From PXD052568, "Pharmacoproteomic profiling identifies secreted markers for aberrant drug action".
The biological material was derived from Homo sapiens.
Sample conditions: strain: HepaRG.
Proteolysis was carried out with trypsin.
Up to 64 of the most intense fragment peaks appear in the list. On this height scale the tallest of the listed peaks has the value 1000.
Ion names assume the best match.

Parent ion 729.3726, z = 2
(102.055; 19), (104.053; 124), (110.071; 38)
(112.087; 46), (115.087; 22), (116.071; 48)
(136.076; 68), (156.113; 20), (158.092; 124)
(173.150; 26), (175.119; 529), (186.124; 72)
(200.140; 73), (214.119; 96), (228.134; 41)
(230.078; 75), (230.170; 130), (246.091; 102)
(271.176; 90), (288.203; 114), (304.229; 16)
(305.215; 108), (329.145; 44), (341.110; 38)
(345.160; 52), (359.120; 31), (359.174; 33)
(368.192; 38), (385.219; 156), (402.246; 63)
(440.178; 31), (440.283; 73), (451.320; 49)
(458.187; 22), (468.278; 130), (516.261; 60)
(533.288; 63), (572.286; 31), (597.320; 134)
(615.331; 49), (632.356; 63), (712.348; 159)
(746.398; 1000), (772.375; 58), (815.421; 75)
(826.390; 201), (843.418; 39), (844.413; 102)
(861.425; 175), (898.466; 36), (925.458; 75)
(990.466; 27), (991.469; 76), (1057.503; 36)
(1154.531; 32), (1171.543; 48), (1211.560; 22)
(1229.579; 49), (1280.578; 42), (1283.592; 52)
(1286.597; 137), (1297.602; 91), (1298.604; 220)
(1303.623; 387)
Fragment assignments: 175.119 y1 +R | 288.203 y2 +I | 402.246 y3 +N | 533.288 y4 +M | 632.356 y5 +V | 746.398 y6 +N | 861.425 y7 +N(deam) | 990.466 y8 +E | 468.278 b1 +(tmtpro)-Y | 597.320 b2 +E | 712.348 b3 +N(deam) | 826.390 b4 +N | 925.458 b5 +V | 158.092 y1-NH3 | 271.176 y2-NH3 | 385.219 y3-NH3 | 516.261 y4-NH3 | 615.331 y5-NH3 | 440.283 a1 | 186.124 NV-CO internal | 200.140 NI-CO internal | 214.119 NV internal | 228.134 NI internal | 230.078 N(deam)N internal | 246.091 MN internal | 329.145 N(deam)NV internal | 341.110 EN(deam)N-H2O internal | 345.160 NVM internal | 359.120 EN(deam)N internal | 359.174 MNI internal | 458.187 EN(deam)NV internal | 102.055 E immonium | 104.053 M immonium | 112.087 R-NH3 immonium | 136.076 Y immonium | 305.215 intact tag
ID: (tmtpro)-YEN(deam)NVMNIR
Reliability: almost certain, 99%
Theoretical neutral mass: 1456.7305 Da
Error: +0.1 ppm
Share of listed intensity explained: 69%
Cleavages seen: 8 of 8
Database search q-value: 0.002
Neutral mass: 1456.731 Da